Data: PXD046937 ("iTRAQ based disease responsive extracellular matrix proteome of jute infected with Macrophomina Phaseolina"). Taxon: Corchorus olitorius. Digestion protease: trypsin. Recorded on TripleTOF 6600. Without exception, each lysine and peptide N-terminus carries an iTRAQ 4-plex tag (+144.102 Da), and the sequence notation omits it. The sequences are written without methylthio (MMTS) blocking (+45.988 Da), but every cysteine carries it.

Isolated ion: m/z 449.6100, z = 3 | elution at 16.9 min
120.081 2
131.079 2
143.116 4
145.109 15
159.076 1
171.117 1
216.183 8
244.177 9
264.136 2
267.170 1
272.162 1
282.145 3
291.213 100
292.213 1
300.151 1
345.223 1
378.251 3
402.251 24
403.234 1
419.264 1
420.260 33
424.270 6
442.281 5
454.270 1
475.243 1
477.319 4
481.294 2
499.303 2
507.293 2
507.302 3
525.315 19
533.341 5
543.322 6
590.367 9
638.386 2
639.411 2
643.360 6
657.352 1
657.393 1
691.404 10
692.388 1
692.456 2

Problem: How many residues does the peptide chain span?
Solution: Number of residues: 10.

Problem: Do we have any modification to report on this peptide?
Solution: No reportable modification.

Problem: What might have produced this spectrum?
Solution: VPTTITGLEK (0.99)

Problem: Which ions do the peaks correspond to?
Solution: y1 +K at 291.213 | y2 +E at 420.260 | y3 +L at 533.341 | y3++ at 267.170 | y4 +G at 590.367 | y5 +T at 691.404 | b1 +V at 244.177 | b3 +PT at 442.281 | b4 +T at 543.322 | y2-H2O at 402.251 | y2-NH3 at 403.234 | b3-H2O at 424.270 | b4-H2O at 525.315 | a1 at 216.183 | internal TG at 159.076 | internal ITG at 272.162 | whole tag at 145.109